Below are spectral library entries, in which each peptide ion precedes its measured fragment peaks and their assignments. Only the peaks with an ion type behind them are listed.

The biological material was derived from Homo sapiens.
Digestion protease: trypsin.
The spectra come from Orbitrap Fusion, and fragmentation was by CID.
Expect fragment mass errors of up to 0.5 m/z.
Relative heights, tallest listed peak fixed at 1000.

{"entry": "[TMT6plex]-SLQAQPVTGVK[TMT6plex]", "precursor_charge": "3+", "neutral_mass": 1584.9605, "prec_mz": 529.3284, "masses": [376.4, 377.3, 379.3, 415.5, 427.9, 458.4, 475.5, 477.6, 515.1, 519.0, 523.5, 547.5, 558.3, 606.0, 629.5, 633.4, 757.3, 758.5, 829.6], "heights": [643, 80, 164, 1000, 211, 67, 253, 794, 934, 188, 237, 399, 118, 578, 80, 390, 714, 144, 215], "annotation": ["y(1)", "y(1) iso1", "b(5) 2+", "y(6) 2+", "b(6) 2+", "y(2)-NH3", "y(2)", "b(7) 2+", "y(8) 2+", "b(8)-H2O 2+", "p-H2O 3+", "b(9)-H2O 2+", "b(3)", "b(10) 2+", "b(4)", "y(4)", "b(5)", "b(5) iso1", "y(6)"]}
Assignment confidence: 0.99

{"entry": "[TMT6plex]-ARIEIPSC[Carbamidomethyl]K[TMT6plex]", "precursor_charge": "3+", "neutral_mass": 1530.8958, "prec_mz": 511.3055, "masses": [350.4, 360.8, 376.3, 406.9, 498.8, 505.4, 536.4, 553.4, 578.9, 623.4, 699.3, 720.4, 812.4], "heights": [1000, 546, 277, 278, 500, 405, 238, 80, 154, 314, 137, 658, 187], "annotation": ["b(4) 2+", "y(4) 2+", "y(1)", "b(5) 2+", "b(7) 2+", "p-H2O 3+", "y(2)", "b(3)-NH3", "b(8) 2+", "y(3)", "b(4)", "y(4)", "b(5)"]}
Assignment confidence: 0.99